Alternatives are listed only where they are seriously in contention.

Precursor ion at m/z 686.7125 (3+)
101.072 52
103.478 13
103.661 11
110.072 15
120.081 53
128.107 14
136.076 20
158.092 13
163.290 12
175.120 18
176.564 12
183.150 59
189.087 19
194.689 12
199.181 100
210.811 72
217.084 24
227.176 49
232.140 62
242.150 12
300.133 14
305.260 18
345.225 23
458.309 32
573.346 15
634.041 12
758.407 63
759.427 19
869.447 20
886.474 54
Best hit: ILPIYEGTTAIQANDLIGR, 90%
Matched intensity: 50%; Bond coverage: 6 of 18; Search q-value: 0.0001; From protein: 3-methylmercaptopropionyl-CoA dehydrogenase (H16_A0816, Q0KDF8); Precursor neutral mass: 2057.116 Da
Peak assignments: {"y1": 175.120, "y2": 232.140, "y3": 345.225, "y4": 458.309, "y8": 886.474, "b2": 227.176, "y1-NH3": 158.092, "y8-NH3": 869.447, "a2": 199.181, "int. IQ": 242.150, "Q immonium": 101.072, "Y immonium": 136.076}

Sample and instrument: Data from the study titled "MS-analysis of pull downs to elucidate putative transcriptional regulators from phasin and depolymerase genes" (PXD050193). Biological source: Cupriavidus necator H16. Recorded for this sample: strain: Re2058/pCB113 (derived from H16); material: promoter pull-down eluate from crude protein extract; medium: mineral salts medium with canola oil and urea; treatment: promoter DNA pull-down. The peptides come from proteins digested with trypsin. Mass spectrometer: Q Exactive HF. Where isotope peaks gave a fragment's charge, it was converted to its singly charged m/z.